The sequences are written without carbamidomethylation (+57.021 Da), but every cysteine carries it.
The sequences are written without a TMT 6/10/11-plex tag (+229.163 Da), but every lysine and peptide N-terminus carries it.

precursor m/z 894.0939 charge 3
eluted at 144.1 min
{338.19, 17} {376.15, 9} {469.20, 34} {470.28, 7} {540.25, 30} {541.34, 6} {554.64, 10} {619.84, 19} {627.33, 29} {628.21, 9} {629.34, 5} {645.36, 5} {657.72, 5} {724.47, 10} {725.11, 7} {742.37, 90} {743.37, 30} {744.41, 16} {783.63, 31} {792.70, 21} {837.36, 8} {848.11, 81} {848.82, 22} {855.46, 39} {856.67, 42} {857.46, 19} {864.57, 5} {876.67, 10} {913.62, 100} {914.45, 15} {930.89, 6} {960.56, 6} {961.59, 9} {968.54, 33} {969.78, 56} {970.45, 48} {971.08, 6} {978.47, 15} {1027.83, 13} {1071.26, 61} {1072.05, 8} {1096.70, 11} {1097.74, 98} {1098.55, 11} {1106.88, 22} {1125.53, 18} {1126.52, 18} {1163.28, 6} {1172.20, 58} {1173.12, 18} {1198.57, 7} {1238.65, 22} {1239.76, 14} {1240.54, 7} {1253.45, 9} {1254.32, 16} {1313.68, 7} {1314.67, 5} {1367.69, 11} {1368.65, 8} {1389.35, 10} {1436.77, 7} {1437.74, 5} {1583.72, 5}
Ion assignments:
mz,ion
338.19,y2
469.20,y3
540.25,y4
627.33,y5
742.37,y6
855.46,y7
968.54,y8
1198.57,y10
1313.68,y11
978.47,b7
1238.65,b9
619.84,b9++
1367.69,b10
1583.72,b12
792.70,b12++
856.67,b13++
913.62,b14++
970.45,b15++
1027.83,b16++
1071.26,b17++
1106.88,b18++
1172.20,b19++
1253.45,b20++
837.36,y7-H2O
783.63,b12-H2O++
848.11,b13-H2O++
1163.28,b19-H2O++
1097.74,b18-H2O++ or y9
470.28,y3 13C
541.34,y4 13C
628.21,y5 13C
743.37,y6 13C
1239.76,b9 13C
1314.67,y11 13C
1368.65,b10 13C
ID: SPSQDFSFIEDTEILDSAMYR
P(correct): 0.99
Elemental formula: C115[13C]4H179N26[15N]O41S
Monoisotopic mass: 2679.2577 Da
Mass error: +0.8 ppm
Share of listed intensity explained: 75%
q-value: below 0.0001
Organism: Homo sapiens
Precursor neutral mass: 2679.260 Da
Order not shown by the fragments: S1-S7, F8-I9

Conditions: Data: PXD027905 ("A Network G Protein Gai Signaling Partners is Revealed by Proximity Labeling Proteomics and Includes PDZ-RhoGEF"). Species sampled: Homo sapiens. Enzymatic digestion was performed using trypsin. Fragment spectra were generated by CID and measured on Orbitrap Fusion. Fragment masses are of low resolution, good to about 0.5 m/z.